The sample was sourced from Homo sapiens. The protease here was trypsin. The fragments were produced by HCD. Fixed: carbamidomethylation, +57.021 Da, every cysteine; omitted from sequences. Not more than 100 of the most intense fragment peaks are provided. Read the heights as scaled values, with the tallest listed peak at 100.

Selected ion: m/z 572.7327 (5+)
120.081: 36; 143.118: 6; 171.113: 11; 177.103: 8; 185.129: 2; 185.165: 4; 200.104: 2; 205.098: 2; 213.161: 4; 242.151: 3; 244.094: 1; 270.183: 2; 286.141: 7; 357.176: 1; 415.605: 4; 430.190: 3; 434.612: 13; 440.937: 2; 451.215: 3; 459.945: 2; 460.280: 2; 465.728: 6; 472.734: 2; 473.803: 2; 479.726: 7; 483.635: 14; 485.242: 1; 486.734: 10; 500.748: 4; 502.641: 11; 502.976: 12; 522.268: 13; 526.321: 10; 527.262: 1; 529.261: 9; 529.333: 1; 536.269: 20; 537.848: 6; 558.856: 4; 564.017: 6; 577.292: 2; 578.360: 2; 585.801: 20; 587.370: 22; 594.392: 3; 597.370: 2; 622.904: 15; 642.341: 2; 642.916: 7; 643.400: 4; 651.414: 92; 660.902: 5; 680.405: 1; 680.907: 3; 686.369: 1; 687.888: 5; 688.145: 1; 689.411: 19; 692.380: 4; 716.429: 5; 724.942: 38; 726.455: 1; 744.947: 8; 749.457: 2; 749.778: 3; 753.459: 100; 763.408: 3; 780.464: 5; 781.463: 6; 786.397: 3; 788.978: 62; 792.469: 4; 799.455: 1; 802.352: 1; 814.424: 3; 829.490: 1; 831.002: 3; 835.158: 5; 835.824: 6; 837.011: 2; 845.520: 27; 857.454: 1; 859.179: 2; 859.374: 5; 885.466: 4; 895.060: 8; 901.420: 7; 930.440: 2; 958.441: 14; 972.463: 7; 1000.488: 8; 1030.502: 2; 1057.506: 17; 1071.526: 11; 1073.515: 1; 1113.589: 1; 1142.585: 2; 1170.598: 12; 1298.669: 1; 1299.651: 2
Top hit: LGDAQEMRAVVLAGFGGLNKLRLFRK, 99%
Modified residues: none
Chemical formula: C128H215N39O33S
Intensity explained: 74%
From protein: Synaptic vesicle membrane protein VAT-1 homolog-like (VAT1L, Q9HCJ6)
Measured neutral mass: 2858.627 Da
Stretches of unproven order: L1-G2, M7-R8, N19-K26
Identified fragments:
753.46  y13 2+
651.41  y11 2+
788.98  y14 2+
724.94  y12 2+
120.08  F immonium
845.52  y15 2+
585.80  b11 2+
536.27  b10 2+
622.90  y10 2+
483.64  y12 3+
434.61  y11 3+
1170.60  b11
502.98  y13 3+ 13C
171.11  b2
1071.53  b10
502.64  y13 3+
526.32  y14 3+
486.73  b9 2+
744.95  y13-NH3 2+
177.10  internal GF-CO
895.06  y16 2+
286.14  b3
972.46  b9
901.42  b8
143.12  a2
564.02  y15 3+
537.85  y8 2+
716.43  y12-NH3 2+
780.46  y14-NH3 2+
835.16  y22 3+
185.17  internal VL-CO
792.47  y21 3+
415.61  y10 3+
213.16  internal VL
594.39  y9 2+
451.22  b8 2+
242.15  internal LAG
200.10  internal AQ
642.34  b12 2+
270.18  internal AVV
577.29  b11-NH3 2+
185.13  internal LA
205.10  internal GF
749.46  y20 3+
837.01  y15-NH3 2+
244.09  internal GDA
485.24  b5
529.33  y8-NH3 2+
357.18  b4
527.26  b10-H2O 2+